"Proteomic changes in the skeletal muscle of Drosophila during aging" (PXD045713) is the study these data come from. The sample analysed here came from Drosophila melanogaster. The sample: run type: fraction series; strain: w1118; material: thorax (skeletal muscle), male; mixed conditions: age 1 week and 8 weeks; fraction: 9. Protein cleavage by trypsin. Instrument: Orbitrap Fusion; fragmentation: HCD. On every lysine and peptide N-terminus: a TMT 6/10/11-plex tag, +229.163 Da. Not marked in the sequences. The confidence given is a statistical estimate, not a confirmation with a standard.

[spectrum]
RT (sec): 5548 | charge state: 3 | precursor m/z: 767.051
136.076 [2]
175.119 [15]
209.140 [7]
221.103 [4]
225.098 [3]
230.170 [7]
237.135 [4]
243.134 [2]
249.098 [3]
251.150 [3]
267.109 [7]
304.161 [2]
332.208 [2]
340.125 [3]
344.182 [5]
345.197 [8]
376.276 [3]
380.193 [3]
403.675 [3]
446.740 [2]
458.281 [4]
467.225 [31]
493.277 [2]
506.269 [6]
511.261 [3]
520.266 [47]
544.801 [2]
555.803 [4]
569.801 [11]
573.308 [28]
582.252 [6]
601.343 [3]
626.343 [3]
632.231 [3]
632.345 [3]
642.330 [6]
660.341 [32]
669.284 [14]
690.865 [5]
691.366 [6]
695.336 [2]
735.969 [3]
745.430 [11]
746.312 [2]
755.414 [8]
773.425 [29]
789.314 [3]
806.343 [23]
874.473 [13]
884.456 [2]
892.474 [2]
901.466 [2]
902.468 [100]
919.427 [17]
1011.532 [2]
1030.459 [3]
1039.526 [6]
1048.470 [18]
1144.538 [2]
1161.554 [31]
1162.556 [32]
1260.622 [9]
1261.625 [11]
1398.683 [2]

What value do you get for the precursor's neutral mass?
Computed: 2298.131 Da. Method: (m/z − 1.00728) × 3.

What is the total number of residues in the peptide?
Length: 17 residues.

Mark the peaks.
{"175.119": "y(1)", "304.161": "y(2)", "467.225": "y(3)", "582.252": "y(4)", "669.284": "y(5)", "806.343": "y(6)", "403.675": "y(6)++", "919.427": "y(7)", "1048.470": "y(8)", "1161.554": "y(9)", "1260.622": "y(10)", "345.197": "b(1)", "458.281": "b(2)", "573.308": "b(3)", "660.341": "b(4)", "773.425": "b(5)", "902.468": "b(6)", "1039.526": "b(7)", "520.266": "b(7)++", "569.801": "b(8)++", "626.343": "b(9)++", "690.865": "b(10)++", "789.314": "y(6)-NH3", "1030.459": "y(8)-H2O", "642.330": "b(4)-H2O", "755.414": "b(5)-H2O", "884.456": "b(6)-H2O", "511.261": "b(7)-H2O++", "632.345": "a(4)", "745.430": "a(5)", "874.473": "a(6)", "1011.532": "a(7)", "209.140": "HV-CO internal", "225.098": "HS internal", "237.135": "HV internal", "243.134": "LE internal", "249.098": "EH-H2O internal", "251.150": "IH internal", "267.109": "EH internal", "340.125": "HSD internal", "380.193": "LEH internal", "493.277": "LEIH internal", "136.076": "Imm-Y", "230.170": "whole tag", "691.366": "b(10)++ M+1", "1162.556": "y(9) M+1", "1261.625": "y(10) M+1"}

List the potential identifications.
DLDSLEHVLEIHSDYER [very strong]